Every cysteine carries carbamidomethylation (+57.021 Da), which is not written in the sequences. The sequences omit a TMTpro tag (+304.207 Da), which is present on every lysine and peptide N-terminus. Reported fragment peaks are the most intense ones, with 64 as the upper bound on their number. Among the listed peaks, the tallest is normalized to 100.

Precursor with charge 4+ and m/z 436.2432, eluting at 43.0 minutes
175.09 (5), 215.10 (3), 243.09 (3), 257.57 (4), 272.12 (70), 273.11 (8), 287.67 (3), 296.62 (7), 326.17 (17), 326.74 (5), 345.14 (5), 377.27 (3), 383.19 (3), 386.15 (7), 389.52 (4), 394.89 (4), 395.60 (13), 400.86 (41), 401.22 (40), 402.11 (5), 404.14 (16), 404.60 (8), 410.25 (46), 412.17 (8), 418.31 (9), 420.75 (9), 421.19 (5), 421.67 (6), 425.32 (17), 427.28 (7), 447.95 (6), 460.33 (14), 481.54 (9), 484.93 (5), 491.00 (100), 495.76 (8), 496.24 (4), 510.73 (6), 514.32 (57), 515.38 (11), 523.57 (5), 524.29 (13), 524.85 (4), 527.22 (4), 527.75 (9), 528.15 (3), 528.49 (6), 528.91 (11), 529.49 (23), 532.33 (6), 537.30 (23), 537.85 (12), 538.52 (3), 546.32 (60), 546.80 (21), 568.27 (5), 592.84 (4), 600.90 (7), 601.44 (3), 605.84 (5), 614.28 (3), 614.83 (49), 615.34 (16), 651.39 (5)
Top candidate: LRDTEATHIEPR
Confidence in the match: 99%
Mods: only the fixed ones
Calculated monoisotopic mass: 1740.9443 Da
Error: -0.4 ppm
Source protein: tRNA-dependent lipid II--amino acid ligase (KY5_4039, A0A291QC39)
Residues: 134-145
Measured neutral mass: 1740.944 Da
Assigned peaks: y1 175.09 | y2 272.12 | y5^2+ 326.17 | y3-H2O 383.19 | y3 401.22 | y3 iso1 402.11 | b8^3+ 410.25 | y7^2+ 412.17 | b1 418.31 | b5^2+ 460.33 | b10^3+ 491.00 | b6^2+ 495.76 | y4 514.32 | y4 iso1 515.38 | y9^2+ 527.75 | b7-H2O^2+ 537.30 | b7^2+ 546.80 | b8^2+ 614.83 | y5 651.39

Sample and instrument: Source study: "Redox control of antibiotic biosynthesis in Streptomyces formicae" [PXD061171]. The material is from Streptomyces formicae. Experimental condition: material: whole-cell biomass; medium: SFM agar; time: 5 days growth. Digestion: trypsin. Tandem mass spectra were obtained on Orbitrap Eclipse by means of CID fragmentation. Expect fragment mass errors of up to 0.5 m/z.